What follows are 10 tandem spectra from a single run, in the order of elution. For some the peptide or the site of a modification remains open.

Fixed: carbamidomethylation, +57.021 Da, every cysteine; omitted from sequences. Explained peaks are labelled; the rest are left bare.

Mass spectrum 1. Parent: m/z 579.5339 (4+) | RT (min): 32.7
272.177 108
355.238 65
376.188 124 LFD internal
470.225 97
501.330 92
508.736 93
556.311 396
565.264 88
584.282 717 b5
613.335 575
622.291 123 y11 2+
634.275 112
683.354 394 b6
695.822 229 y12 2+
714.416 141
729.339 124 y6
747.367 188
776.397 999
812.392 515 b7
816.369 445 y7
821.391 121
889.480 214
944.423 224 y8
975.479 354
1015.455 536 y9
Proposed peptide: RDPTNVELFDIAQSNSEHSR (high)
Elemental formula: C96H151N31O36; Monoisotopic mass: 2314.0938 Da; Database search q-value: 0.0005; Measured neutral mass: 2314.106 Da

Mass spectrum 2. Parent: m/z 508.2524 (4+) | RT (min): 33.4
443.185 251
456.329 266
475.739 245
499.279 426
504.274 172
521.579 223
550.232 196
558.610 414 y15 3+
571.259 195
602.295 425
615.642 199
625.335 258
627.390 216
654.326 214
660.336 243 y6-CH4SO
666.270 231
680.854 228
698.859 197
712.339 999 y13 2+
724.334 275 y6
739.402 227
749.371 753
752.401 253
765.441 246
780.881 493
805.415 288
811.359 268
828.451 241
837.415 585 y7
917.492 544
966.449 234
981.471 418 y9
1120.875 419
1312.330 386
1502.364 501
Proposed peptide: ADAVLHFGTHGSLEFM(ox)PGK (high)
Elemental formula: C91H136N24O27S; Monoisotopic mass: 2028.9727 Da; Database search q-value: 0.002; Measured neutral mass: 2028.980 Da

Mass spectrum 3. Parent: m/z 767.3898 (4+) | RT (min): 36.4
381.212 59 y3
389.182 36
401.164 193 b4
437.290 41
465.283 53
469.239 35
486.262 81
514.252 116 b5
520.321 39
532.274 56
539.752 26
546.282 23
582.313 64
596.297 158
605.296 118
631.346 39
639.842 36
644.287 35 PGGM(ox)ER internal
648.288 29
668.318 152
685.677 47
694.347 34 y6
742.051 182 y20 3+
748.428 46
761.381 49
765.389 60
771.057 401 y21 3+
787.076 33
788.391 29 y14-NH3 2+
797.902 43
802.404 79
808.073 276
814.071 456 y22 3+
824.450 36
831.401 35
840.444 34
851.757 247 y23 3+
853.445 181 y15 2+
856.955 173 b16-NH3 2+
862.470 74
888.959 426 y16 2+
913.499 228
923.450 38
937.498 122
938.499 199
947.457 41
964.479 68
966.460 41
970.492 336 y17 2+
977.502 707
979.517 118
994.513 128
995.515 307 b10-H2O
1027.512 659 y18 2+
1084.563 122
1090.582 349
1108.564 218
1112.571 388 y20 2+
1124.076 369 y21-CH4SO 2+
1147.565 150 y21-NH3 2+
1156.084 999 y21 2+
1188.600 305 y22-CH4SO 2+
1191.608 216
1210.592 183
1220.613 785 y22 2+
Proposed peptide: AEEALIESGLNYAIVRPGGM(ox)ERPTDAYK (high)
Elemental formula: C133H212N36O45S; Monoisotopic mass: 3065.5128 Da; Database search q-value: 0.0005; Measured neutral mass: 3065.530 Da

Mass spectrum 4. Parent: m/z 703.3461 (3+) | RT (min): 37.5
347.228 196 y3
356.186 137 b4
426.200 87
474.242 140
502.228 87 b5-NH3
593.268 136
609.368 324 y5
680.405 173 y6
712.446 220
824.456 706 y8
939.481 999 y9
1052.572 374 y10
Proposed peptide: AGNIYSTGYELDGSAYVISK (high)
Elemental formula: C94H142N22O33; Monoisotopic mass: 2107.0110 Da; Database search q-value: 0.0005; Measured neutral mass: 2107.016 Da

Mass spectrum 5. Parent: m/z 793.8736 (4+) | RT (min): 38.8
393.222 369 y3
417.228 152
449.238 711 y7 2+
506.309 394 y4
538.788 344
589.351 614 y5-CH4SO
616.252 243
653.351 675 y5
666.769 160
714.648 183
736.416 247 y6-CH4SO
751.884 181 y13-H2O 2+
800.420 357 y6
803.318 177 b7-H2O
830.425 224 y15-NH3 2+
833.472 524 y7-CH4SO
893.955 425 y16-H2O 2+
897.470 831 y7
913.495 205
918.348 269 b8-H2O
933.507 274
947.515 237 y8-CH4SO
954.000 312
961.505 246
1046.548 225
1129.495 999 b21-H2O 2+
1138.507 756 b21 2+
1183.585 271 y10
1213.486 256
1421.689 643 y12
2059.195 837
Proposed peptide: EEDDGKFDETTTQGVVHTATNPFM(ox)LAFR (high)
Elemental formula: C137H206N36O49S; Monoisotopic mass: 3171.4455 Da; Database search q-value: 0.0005; Measured neutral mass: 3171.465 Da

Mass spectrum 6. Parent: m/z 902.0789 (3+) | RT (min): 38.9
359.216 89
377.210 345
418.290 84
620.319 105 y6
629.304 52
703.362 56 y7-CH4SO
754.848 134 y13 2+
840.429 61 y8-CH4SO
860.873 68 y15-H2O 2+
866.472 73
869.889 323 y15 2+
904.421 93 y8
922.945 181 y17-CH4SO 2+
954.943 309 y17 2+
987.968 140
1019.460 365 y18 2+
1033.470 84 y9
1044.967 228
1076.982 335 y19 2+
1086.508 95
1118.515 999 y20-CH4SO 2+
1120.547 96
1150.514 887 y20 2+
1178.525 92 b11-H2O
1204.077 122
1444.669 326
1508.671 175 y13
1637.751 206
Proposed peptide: FSGIFDEGLTESQM(ox)IEHM(ox)SDLASK (high)
Elemental formula: C115H178N28O43S2; Monoisotopic mass: 2703.2044 Da; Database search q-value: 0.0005; Measured neutral mass: 2703.215 Da

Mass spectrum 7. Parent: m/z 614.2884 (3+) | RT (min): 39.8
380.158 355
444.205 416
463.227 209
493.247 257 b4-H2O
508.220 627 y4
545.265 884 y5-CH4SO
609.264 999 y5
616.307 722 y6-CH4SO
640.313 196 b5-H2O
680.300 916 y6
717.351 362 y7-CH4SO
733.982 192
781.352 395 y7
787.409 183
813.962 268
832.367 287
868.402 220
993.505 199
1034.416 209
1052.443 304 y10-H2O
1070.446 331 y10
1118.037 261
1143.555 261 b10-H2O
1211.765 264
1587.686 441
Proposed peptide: FLYSFLDSSTATGM(ox)ER (high)
Elemental formula: C81H121N19O28S; Monoisotopic mass: 1839.8349 Da; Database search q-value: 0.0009; Measured neutral mass: 1839.843 Da

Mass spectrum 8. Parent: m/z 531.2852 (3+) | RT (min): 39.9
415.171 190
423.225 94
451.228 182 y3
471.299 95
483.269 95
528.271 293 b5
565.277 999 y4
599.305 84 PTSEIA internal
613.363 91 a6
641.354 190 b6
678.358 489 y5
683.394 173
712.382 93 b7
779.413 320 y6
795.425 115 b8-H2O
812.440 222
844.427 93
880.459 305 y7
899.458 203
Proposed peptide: LPTSEIATTINEFR (very high)
Elemental formula: C70H114N18O24; Monoisotopic mass: 1590.8253 Da; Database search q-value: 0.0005; Measured neutral mass: 1590.834 Da

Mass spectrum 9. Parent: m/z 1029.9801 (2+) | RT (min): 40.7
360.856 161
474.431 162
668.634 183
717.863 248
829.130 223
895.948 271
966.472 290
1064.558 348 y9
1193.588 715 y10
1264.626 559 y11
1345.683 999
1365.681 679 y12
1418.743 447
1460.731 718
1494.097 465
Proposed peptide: AMASDFATAEVQGEFSELR (low)
Measured neutral mass: 2057.946 Da

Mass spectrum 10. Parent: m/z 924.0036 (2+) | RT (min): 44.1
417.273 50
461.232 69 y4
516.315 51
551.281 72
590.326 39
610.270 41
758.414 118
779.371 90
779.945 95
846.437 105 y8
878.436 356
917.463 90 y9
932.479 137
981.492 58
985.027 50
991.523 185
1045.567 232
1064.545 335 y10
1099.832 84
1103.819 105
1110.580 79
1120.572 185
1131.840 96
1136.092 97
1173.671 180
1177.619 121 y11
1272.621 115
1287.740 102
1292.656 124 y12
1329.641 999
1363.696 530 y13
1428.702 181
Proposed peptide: IASLVADIFANTAVAENK (high)
Elemental formula: C82H135N21O27; Monoisotopic mass: 1845.9836 Da; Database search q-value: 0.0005; Measured neutral mass: 1845.993 Da

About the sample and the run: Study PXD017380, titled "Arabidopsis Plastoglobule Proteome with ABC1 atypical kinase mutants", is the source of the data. The biological material was derived from Arabidopsis thaliana. Sample conditions: strain: Col-0; time: 2.5 weeks growth; medium: soil, 16 hour photoperiod. Digestion was done with trypsin. The peptides were measured on Q Exactive.